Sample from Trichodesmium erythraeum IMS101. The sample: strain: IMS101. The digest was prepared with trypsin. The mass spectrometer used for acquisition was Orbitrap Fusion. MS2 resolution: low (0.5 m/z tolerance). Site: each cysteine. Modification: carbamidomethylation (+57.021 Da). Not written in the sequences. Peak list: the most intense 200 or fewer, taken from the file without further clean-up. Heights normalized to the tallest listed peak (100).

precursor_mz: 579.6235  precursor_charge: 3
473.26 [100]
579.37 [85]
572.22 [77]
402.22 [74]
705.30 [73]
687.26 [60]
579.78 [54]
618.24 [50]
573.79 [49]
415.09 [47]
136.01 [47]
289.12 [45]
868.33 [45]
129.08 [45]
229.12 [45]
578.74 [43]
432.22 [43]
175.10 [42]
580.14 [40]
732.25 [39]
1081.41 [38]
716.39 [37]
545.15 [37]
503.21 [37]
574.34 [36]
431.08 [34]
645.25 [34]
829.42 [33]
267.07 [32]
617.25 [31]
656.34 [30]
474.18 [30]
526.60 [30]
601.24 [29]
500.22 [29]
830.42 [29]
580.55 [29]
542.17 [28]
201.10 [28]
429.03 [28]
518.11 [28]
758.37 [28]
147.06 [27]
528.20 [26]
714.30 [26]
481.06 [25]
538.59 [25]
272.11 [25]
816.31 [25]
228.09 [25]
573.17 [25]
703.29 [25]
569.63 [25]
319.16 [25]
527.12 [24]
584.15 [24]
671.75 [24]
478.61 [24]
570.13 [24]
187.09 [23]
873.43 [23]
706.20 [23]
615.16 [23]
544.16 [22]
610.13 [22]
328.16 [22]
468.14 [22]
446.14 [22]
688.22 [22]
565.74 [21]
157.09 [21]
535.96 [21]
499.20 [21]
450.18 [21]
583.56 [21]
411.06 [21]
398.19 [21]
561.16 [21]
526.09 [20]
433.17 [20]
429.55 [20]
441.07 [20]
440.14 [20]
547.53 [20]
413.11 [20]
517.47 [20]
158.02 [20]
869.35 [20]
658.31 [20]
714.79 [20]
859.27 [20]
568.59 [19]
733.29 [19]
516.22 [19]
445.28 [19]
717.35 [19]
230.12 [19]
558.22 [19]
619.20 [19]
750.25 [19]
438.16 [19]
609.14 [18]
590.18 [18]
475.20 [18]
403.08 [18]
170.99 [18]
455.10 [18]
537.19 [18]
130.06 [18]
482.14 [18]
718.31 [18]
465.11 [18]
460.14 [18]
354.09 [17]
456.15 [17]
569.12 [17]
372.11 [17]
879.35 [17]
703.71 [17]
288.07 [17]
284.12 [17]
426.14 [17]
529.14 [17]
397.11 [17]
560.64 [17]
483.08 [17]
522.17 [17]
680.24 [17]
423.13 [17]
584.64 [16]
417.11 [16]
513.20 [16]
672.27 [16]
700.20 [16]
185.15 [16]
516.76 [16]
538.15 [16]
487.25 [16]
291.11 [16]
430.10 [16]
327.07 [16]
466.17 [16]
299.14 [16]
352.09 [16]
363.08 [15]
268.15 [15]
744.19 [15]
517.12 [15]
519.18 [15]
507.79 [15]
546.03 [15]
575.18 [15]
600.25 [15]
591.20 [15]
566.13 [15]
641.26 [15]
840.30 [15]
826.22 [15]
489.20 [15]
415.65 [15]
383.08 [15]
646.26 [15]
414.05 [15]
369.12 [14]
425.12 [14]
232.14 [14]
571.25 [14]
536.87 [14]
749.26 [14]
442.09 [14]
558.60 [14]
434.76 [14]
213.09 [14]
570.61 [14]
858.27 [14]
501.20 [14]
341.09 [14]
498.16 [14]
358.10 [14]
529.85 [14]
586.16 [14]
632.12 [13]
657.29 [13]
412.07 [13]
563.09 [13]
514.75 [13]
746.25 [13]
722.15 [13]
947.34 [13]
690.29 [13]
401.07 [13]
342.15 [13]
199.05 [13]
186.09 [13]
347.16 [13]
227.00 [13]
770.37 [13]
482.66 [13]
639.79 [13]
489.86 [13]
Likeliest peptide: REELKSDFDNALGSR
Probability: 0.99
Close rivals: -
Mass error: -0.1 ppm | Protein: SPFH domain, Band 7 family protein (Tery_1873, Q114E5) | Protein positions: 145-159
Assignments: 129.08 a1, 175.10 y1, 319.16 y3, 415.09 b3, 432.22 y4, 440.14 y8++, 503.21 y5, 528.20 b4, 573.79 parent-H2O+++, 617.25 y6, 618.24 b10++, 656.34 b5, 657.29 b5 M+1, 732.25 y7, 733.29 y7 M+1, 858.27 b7, 879.35 y8, 1081.41 y10